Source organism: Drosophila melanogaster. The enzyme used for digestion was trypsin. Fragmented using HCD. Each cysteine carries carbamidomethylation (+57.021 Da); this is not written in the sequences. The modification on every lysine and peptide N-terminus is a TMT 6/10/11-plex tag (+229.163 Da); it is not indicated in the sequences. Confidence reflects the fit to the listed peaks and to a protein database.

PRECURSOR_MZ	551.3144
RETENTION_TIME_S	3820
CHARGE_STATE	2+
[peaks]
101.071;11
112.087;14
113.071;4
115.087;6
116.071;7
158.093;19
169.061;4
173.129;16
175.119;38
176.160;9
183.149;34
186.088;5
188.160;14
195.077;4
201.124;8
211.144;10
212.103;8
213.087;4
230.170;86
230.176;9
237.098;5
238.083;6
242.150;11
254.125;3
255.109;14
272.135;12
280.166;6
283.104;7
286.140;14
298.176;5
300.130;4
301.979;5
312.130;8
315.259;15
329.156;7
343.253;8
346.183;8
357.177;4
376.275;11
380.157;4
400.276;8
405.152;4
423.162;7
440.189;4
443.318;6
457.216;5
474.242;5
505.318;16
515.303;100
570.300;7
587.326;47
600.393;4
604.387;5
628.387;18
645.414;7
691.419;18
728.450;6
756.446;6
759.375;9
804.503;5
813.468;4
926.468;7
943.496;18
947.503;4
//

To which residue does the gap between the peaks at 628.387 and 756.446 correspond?
A residue mass of 128.059, that of glutamine (Q), matches the observed gap of 128.059.

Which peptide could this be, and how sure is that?
LGDLQGNR (very strong)

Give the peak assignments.
101.071: immonium Q
112.087: immonium R-17
158.093: y1-17
175.119: y1
186.088: int QG
230.170: whole tag
242.150: int LQ
272.135: y2-17
286.140: int GDL
300.130: int QGN
315.259: a1
329.156: y3-17
343.253: b1
346.183: y3
357.177: int DLQ
400.276: b2
457.216: y4-17
474.242: y4
515.303: b3
570.300: y5-17
587.326: y5
600.393: a4
628.387: b4
728.450: a5
756.446: b5
759.375: y7
813.468: b6

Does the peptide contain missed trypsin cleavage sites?
None present.

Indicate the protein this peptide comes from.
Pseudouridylate synthase 7 homolog (Pus7, Q9VSK9), residues 317 to 324.

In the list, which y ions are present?
y1, y3, y4, y5 and y7.